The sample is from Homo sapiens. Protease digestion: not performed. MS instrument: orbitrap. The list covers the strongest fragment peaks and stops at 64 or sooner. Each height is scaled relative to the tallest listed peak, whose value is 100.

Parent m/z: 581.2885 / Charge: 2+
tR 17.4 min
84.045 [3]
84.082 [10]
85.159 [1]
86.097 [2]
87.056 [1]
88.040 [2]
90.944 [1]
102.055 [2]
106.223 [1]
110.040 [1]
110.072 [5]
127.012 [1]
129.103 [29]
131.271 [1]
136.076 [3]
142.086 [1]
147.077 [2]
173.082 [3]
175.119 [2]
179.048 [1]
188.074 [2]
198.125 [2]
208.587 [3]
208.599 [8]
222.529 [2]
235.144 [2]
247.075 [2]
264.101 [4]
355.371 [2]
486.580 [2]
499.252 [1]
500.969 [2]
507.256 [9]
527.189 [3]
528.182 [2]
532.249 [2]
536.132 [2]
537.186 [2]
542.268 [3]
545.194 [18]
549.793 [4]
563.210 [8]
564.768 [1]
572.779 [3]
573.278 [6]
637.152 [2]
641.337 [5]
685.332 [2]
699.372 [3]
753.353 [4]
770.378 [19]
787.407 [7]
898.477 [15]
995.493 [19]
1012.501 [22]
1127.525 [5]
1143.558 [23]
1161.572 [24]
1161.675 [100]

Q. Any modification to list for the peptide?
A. No, nothing to report.

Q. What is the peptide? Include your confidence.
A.
* QREQVEKNM (0.99)

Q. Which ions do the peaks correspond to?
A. 84.045 immonium E-H2O | 84.082 immonium K-NH3 | 87.056 immonium N | 102.055 immonium E | 247.075 y2-NH3 | 264.101 y2 | 542.268 b4 | 572.779 p-NH3++ | 641.337 b5 | 753.353 b6-NH3 | 770.378 b6 | 898.477 b7 | 995.493 b8-NH3 | 1161.572 p